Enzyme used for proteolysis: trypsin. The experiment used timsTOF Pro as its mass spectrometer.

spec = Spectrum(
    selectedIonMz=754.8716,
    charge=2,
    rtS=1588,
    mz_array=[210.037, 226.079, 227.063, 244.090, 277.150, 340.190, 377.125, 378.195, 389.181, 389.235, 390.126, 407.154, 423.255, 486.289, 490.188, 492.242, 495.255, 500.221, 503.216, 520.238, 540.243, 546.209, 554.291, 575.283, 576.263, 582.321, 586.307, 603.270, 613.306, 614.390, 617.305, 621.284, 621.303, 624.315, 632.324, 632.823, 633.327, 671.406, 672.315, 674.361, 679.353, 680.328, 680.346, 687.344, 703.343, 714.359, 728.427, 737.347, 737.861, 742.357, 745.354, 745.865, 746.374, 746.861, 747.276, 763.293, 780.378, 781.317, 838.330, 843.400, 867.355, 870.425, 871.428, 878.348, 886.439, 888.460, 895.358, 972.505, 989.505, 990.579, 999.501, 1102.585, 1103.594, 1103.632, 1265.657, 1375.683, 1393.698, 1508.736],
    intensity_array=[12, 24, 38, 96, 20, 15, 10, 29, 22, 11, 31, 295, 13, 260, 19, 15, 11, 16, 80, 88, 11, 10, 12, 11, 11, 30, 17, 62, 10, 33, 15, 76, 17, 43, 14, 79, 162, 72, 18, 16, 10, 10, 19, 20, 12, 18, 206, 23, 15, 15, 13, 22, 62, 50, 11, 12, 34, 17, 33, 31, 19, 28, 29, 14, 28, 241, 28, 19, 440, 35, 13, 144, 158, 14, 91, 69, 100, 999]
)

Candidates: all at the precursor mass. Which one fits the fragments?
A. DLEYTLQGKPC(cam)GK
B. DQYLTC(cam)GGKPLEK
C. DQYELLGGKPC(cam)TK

B, that is, DQYLTC(cam)GGKPLEK. b and y ion matches: 1 for A, 20 for B and 6 for C.

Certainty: 0.99
What each peak is:
  389.235 y3
  486.289 y4
  614.390 y5
  671.406 y6
  728.427 y7
  888.460 y8
  989.505 y9
  495.255 y9++
  1102.585 y10
  1265.657 y11
  633.327 y11++
  1393.698 y12
  244.090 b2
  407.154 b3
  520.238 b4
  621.284 b5
  781.317 b6
  838.330 b7
  895.358 b8
  617.305 b11++
  871.428 y8-NH3
  624.315 y11-H2O++
  1375.683 y12-H2O
  226.079 b2-H2O
  227.063 b2-NH3
  390.126 b3-NH3
  503.216 b4-NH3
  603.270 b5-H2O
  763.293 b6-H2O
  492.242 a4
  745.865 precursor-H2O++
  1508.736 precursor
  1103.594 y10 isotope